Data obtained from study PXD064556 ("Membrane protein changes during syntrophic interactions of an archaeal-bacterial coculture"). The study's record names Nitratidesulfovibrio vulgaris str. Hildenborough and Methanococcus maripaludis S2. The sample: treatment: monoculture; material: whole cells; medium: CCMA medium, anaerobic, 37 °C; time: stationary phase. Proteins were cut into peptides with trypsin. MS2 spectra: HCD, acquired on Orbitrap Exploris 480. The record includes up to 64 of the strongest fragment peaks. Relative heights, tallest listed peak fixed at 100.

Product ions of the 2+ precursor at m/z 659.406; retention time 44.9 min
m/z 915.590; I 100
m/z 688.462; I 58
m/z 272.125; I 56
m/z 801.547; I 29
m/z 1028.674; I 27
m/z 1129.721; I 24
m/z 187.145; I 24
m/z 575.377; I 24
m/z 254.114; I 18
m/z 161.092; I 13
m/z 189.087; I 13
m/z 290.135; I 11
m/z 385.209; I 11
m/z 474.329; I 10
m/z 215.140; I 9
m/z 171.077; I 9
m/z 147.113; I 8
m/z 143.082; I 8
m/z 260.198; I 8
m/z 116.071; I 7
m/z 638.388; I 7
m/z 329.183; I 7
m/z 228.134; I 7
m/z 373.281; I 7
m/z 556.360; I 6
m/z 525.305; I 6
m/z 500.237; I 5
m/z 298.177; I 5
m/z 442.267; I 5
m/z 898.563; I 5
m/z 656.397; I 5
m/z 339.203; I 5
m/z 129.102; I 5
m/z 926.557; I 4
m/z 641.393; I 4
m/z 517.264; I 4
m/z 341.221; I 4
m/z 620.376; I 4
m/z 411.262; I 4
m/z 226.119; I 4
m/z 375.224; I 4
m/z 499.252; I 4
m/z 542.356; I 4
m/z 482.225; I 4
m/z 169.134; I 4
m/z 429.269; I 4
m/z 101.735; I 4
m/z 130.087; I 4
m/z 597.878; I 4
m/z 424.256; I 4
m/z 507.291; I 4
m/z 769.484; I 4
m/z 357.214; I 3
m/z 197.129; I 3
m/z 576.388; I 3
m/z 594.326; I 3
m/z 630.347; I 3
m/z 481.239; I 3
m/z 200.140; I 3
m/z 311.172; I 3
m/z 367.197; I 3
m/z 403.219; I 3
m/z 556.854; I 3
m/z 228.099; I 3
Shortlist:
- STTINILTTLLK, probability 0.99
Elemental formula: C59H108N14O19
Monoisotopic mass: 1316.7915 Da
Intensity explained: 80%
Backbone bonds with an ion: 10 of 11
Species: Methanococcus maripaludis
Precursor neutral mass: 1316.797 Da
Order not shown by the fragments: S1-T2
Peak labels:
m/z 915.590; I 100; assignment y8
m/z 688.462; I 58; assignment y6
m/z 272.125; I 56; assignment b3-H2O
m/z 801.547; I 29; assignment y7
m/z 1028.674; I 27; assignment y9
m/z 1129.721; I 24; assignment y10
m/z 187.145; I 24; assignment internal TI-CO
m/z 575.377; I 24; assignment y5
m/z 254.114; I 18; assignment unassigned
m/z 161.092; I 13; assignment a2
m/z 189.087; I 13; assignment b2
m/z 290.135; I 11; assignment b3
m/z 385.209; I 11; assignment b4-H2O
m/z 474.329; I 10; assignment y4
m/z 215.140; I 9; assignment internal TI
m/z 171.077; I 9; assignment b2-H2O
m/z 147.113; I 8; assignment y1
m/z 143.082; I 8; assignment unassigned
m/z 260.198; I 8; assignment y2
m/z 116.071; I 7; assignment unassigned
m/z 638.388; I 7; assignment unassigned
m/z 329.183; I 7; assignment internal TIN
m/z 228.134; I 7; assignment internal IN
m/z 373.281; I 7; assignment y3
m/z 556.360; I 6; assignment y10-H2O(2+)
m/z 525.305; I 6; assignment unassigned
m/z 500.237; I 5; assignment b5-NH3
m/z 298.177; I 5; assignment unassigned
m/z 442.267; I 5; assignment internal TINI
m/z 898.563; I 5; assignment y8-NH3
m/z 656.397; I 5; assignment unassigned
m/z 339.203; I 5; assignment unassigned
m/z 129.102; I 5; assignment y1-H2O
m/z 926.557; I 4; assignment unassigned
m/z 641.393; I 4; assignment unassigned
m/z 517.264; I 4; assignment b5
m/z 341.221; I 4; assignment internal INI
m/z 620.376; I 4; assignment unassigned
m/z 411.262; I 4; assignment unassigned
m/z 226.119; I 4; assignment unassigned
m/z 375.224; I 4; assignment a4
m/z 499.252; I 4; assignment b5-H2O
m/z 542.356; I 4; assignment unassigned
m/z 482.225; I 4; assignment unassigned
m/z 169.134; I 4; assignment unassigned
m/z 429.269; I 4; assignment internal ILTT
m/z 101.735; I 4; assignment unassigned
m/z 130.087; I 4; assignment y1-NH3
m/z 597.878; I 4; assignment unassigned
m/z 424.256; I 4; assignment unassigned
m/z 507.291; I 4; assignment unassigned
m/z 769.484; I 4; assignment unassigned
m/z 357.214; I 3; assignment unassigned
m/z 197.129; I 3; assignment internal TI-H2O
m/z 576.388; I 3; assignment unassigned
m/z 594.326; I 3; assignment unassigned
m/z 630.347; I 3; assignment b6
m/z 481.239; I 3; assignment unassigned
m/z 200.140; I 3; assignment internal IN-CO
m/z 311.172; I 3; assignment internal TIN-H2O
m/z 367.197; I 3; assignment unassigned
m/z 403.219; I 3; assignment b4
m/z 556.854; I 3; assignment y10-NH3(2+)
m/z 228.099; I 3; assignment unassigned